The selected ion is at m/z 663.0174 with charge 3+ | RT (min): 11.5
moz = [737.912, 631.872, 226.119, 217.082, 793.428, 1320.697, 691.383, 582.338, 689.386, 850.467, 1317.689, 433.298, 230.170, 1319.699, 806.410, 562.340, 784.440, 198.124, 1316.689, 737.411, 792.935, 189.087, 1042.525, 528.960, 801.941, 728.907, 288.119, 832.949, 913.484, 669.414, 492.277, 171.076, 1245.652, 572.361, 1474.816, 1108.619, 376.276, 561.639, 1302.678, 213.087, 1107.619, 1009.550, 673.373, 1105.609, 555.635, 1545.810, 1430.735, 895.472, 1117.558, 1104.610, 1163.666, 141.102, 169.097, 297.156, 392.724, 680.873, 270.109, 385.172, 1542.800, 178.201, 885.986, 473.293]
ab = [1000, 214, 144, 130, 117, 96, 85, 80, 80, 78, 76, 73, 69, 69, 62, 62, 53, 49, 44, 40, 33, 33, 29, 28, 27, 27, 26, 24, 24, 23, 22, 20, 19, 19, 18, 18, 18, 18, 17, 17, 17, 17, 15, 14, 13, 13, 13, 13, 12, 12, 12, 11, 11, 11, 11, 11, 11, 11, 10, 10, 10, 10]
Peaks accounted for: 376.276 [y1 +K(tmt)], 433.298 [y2 +G], 562.340 [y3 +E], 691.383 [y4 +E], 806.410 [y5 +D], 1163.666 [y6 +K(tmt)], 582.338 [y6++], 631.872 [y7++ +V], 689.386 [y8++ +D], 1474.816 [y9 +P], 737.912 [y9++], 801.941 [y10++ +Q], 850.467 [y11++ +P], 885.986 [y12++ +A], 217.082 [b2 +TD], 288.119 [b3 +A], 385.172 [b4 +P], 673.373 [y4-H2O], 680.873 [y8-NH3++], 728.907 [y9-H2O++], 792.935 [y10-H2O++], 793.428 [y10-NH3++], 270.109 [b3-H2O], 189.087 [a2], 141.102 [internal AP-CO], 169.097 [internal AP], 198.124 [internal PQ-CO], 213.087 [internal PD], 226.119 [internal PQ], 297.156 [internal APQ], 473.293 [internal K(tmt)D], 572.361 [internal DVK(tmt)], 669.414 [internal PDVK(tmt)], 784.440 [internal PDVK(tmt)D], 913.484 [internal PDVK(tmt)DE], 230.170 [whole tag]
Leading candidate: TDAPQPDVK(tmt)DEEGK(tmt)
Confidence in the match: near certain, 99%
Other possibilities: nothing close
Mods: a TMT 6/10/11-plex tag on K9 and a TMT 6/10/11-plex tag on K14 | Elemental formula: C79[13C]8H141N19[15N]2O31 | Precursor mass error: -0.4 ppm | Share of listed intensity explained: 80% | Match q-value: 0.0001 | From protein: Calnexin (Canx, P35564) | Position in protein: 518-531

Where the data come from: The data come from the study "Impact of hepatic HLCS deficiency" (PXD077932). Taxon: Mus musculus. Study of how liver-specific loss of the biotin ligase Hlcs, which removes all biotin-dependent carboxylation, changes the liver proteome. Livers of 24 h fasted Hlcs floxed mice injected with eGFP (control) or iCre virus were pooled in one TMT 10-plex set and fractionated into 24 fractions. Recorded for this sample: run type: fraction series; material: liver; genotype: Hlcs floxed; time: 24 h fasted; tmt mix: eGFP-injected control and iCre-injected Hlcs liver knockout; fraction: 1. Cleaved with trypsin. Fragmentation: HCD; instrument: Orbitrap Fusion Lumos.